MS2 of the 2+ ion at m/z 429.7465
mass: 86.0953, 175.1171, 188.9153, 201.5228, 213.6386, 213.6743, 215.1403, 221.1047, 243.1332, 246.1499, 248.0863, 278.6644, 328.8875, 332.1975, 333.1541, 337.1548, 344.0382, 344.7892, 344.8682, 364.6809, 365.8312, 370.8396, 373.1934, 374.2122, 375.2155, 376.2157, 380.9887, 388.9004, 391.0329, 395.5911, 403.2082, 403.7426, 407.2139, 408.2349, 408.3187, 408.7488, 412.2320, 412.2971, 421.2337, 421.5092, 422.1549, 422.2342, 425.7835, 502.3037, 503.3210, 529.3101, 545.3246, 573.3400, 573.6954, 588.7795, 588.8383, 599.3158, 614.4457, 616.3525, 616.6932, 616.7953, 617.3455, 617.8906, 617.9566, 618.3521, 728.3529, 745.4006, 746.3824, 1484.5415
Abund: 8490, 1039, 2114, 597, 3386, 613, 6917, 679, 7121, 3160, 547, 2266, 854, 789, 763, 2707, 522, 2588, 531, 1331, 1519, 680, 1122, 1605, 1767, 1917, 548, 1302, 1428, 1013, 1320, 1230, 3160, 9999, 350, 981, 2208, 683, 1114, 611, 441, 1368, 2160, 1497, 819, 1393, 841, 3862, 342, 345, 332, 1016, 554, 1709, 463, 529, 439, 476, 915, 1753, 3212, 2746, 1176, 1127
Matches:
  LEAK[+43.0058]QAR: 0.80
  something else: 0.20
Neutral mass: 857.478 Da
Marked peaks: Imm-L/I at 86.0953 | y1 at 175.1171 | a2 at 215.1403 | b2 at 243.1332 | y6-NH3++ at 364.6809 | y3 at 374.2122 | p-NH3++ at 421.2337 | y4 at 545.3246 | y5-NH3 at 599.3158 | y5 at 616.3525 | y6 at 745.4006

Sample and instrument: organism=Haloferax mediterranei ATCC 33500. Proteins were cut into peptides with trypsin. Fragmented by CID.